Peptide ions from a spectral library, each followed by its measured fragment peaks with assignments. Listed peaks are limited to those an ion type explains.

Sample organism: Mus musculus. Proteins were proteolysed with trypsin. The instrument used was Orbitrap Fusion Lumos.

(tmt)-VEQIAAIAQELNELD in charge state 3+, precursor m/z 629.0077
841.496|100%(b(6)+) 586.339|78%(b(3)+) 699.423|44%(b(4)+) 770.460|38%(b(5)+) 230.170|38%(whole tag) 954.580|34%(b(7)+) 258.108|20%(internal EQ) 1025.615|18%(b(8)+) 102.055|17%(E immonium) 244.092|17%(internal NE)
357.177|16%(internal ELN) 458.281|16%(b(2)+) 200.103|13%(internal AQ) 329.145|13%(internal AQE) 247.128|11%(y(2)+) 226.082|10%(internal NE-H2O) 430.286|9%(a(2)+) 228.134|8%(internal LN)
Certainty: 0.99

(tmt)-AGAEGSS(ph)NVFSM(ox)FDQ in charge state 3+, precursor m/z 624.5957
615.329|100%(b(5)+) 120.081|64%(F immonium) 558.308|55%(b(4)+) 429.265|55%(b(3)+) 147.076|47%(y(1)+) 885.424|40%(b(8)-H3PO4+) 771.382|30%(b(7)-H3PO4+) 235.074|28%(internal SM(ox)) 262.103|24%(y(2)+) 382.143|18%(internal FSM(ox))
410.137|15%(internal M(ox)FD) 702.361|14%(b(6)+) 497.169|13%(internal SM(ox)FD) 364.132|13%(internal FSM(ox)-H2O) 245.076|13%(y(2)-NH3+) 263.102|13%(internal FD) 597.318|12%(b(5)-H2O+) 295.111|11%(internal M(ox)F) 102.055|10%(E immonium) 983.400|10%(b(8)+)
358.228|10%(b(2)+) 530.312|10%(a(4)+) 984.491|9%(b(9)-H3PO4+)
Certainty: 0.95

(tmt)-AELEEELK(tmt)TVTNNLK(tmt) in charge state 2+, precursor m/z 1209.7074
230.170|100%(whole tag) 376.275|27%(y(1)+) 1201.201|26%(p-NH3++) 430.250|14%(b(2)+) 930.460|13%(b(6)+) 1401.804|11%(b(8)+ iso1) 818.492|11%(y(5)+) 801.418|10%(b(5)+) 1018.608|10%(y(7)+) 672.378|10%(b(4)+)
1400.800|9%(b(8)+) 301.207|8%(b(1)+) 489.359|8%(y(2)+) 543.334|7%(b(3)+) 1043.542|7%(b(7)+) 603.403|6%(y(3)+)
Certainty: 0.99

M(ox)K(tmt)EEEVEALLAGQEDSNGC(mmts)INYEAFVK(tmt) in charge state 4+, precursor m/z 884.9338
376.275|100%(y(1)+) 475.343|59%(y(2)+) 693.448|57%(y(4)+) 622.411|56%(y(3)+) 230.170|47%(whole tag) 596.291|38%(b(8)++) 822.490|34%(y(5)+) 652.833|24%(b(9)++) 120.081|22%(F immonium) 136.075|16%(Y immonium)
985.553|15%(y(6)+) 560.772|14%(b(7)++) 1099.593|13%(y(7)+) 892.425|11%(b(5)+) 229.118|10%(internal EV) 1191.569|10%(b(8)+) 1304.654|10%(b(9)+) 496.251|9%(b(6)++) 259.092|8%(internal EE) 1120.536|7%(b(7)+)
102.055|7%(E immonium) 201.087|7%(internal EA) 293.113|7%(internal YE) 186.087|7%(internal GQ) 634.343|7%(b(3)+)
Certainty: 0.99